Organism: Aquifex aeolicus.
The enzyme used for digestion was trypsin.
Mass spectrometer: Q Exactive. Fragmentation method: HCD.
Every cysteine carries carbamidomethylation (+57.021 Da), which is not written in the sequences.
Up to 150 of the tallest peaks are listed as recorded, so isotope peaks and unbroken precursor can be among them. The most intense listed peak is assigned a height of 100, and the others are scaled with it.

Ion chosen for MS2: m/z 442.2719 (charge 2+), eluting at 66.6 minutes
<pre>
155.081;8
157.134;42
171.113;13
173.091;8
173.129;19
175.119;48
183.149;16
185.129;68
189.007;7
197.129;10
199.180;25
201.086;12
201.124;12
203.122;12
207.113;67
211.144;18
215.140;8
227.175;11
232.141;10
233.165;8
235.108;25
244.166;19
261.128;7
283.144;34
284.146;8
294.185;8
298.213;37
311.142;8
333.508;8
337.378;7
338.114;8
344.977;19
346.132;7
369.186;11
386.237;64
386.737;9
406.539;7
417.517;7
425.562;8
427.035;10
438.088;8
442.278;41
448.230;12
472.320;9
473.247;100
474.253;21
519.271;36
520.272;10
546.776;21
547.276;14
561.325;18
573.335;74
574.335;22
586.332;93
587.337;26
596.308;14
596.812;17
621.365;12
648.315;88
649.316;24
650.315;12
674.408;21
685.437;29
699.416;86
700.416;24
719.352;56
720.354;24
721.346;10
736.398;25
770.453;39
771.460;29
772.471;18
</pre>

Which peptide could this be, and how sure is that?
1) LALLSPNR	0.99

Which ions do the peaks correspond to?
157.134 a2, 175.119 y1, 185.129 b2, 298.213 b3, 369.186 y3-NH3, 473.247 y4, 474.253 y4 iso1, 586.332 y5, 587.337 y5 iso1, 699.416 y6, 700.416 y6 iso1, 770.453 y7, 771.460 y7 iso1

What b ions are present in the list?
b2 and b3.